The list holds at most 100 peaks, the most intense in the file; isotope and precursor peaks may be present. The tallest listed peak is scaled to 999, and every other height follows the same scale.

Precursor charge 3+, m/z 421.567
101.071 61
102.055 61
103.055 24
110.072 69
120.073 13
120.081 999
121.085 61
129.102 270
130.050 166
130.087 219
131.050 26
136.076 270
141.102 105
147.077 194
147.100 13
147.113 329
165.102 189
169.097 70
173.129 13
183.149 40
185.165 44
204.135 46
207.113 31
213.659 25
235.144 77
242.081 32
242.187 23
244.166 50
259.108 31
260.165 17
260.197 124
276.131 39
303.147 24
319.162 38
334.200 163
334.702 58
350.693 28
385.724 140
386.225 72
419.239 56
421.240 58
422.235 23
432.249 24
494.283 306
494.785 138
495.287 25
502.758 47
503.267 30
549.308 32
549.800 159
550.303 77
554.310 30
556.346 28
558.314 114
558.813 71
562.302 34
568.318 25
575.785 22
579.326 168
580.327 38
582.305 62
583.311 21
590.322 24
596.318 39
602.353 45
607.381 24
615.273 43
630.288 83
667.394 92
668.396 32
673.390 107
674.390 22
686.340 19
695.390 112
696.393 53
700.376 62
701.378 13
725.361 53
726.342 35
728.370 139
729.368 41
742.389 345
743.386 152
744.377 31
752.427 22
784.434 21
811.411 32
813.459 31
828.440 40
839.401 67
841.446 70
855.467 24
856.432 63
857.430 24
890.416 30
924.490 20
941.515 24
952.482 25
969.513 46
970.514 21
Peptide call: FQGGREASGILK [90%]
Mods: none
Elemental formula: C55H91N17O17
Bond coverage: 5 of 11
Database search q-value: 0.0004
Protein match: U6 snRNA-associated Sm-like protein LSm7 (Lsm7, Q9CQQ8)
Measured neutral mass: 1261.679 Da
Order taken from the database: G3-G9
Annotation: 147.113 is y1 | 260.197 is y2 | 494.283 is y10++ | 558.314 is y11++ | 276.131 is b2 | 890.416 is b9 | 129.102 is y1-H2O | 130.087 is y1-NH3 | 242.187 is y2-H2O | 350.693 is y7-NH3++ | 549.308 is y11-H2O++ | 549.800 is y11-NH3++ | 259.108 is b2-NH3 | 101.071 is immonium Q | 102.055 is immonium E | 120.081 is immonium F | 121.085 is immonium F isotope | 494.785 is y10++ isotope | 495.287 is y10++ 2nd isotope | 550.303 is y11-NH3++ isotope | 558.813 is y11++ isotope

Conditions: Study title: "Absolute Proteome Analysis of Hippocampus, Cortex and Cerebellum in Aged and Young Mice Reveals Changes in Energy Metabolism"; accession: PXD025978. Source organism: Mus musculus. Recorded for this sample: strain: C57BL/10J; extract: SDS lysate, MED FASP LysC and trypsin digest. Proteins were digested with trypsin. The peptide ions were fragmented by HCD; the mass spectrometer was Q Exactive HF.